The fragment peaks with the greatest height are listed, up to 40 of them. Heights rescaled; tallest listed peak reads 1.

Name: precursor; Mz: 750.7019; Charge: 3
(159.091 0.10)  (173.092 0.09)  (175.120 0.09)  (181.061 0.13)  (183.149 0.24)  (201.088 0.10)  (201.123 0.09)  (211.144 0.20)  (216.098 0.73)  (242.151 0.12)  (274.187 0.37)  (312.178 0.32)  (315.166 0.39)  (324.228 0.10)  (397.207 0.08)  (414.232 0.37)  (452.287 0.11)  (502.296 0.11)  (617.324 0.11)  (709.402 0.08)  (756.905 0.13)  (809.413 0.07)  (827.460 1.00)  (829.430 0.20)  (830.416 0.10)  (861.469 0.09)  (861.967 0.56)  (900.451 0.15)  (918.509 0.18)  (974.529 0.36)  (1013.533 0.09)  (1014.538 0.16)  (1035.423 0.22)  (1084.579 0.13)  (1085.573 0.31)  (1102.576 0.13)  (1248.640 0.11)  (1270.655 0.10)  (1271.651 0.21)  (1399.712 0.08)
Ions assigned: y1 (175.120); y2 (274.187); y4 (502.296); y5 (617.324); y7 (827.460); y7^2 (414.232); y8 (974.529); y9 (1102.576); b2 (201.088); b10 (1035.423); y9-H2O (1084.579); y9-NH3 (1085.573); b4-H2O (397.207); a2 (173.092); internal PI-CO (183.149); internal PI (211.144); internal LQ (242.151)
Ranked matches:
- EALTDADDFGLQFPIDLDVR 0.90
Mods: none
Molecular formula: C100H152N24O35
Cleavages seen: 9 of 19
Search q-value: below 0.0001
Protein match: Phospholipid scramblase (Plscr3, G3GY88)
Protein's organism: Cricetulus griseus
Order not shown by the fragments: E1-A2, L3-G10, P14-I15, L17-D18

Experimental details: Taxon: Cricetulus griseus. Sample details: strain: CHO-K1 (monoclonal antibody producing); material: cells; medium: SFM-II; treatment: 37 °C (no shift). Digested with trypsin. Spectra were recorded on Orbitrap Eclipse using HCD fragmentation.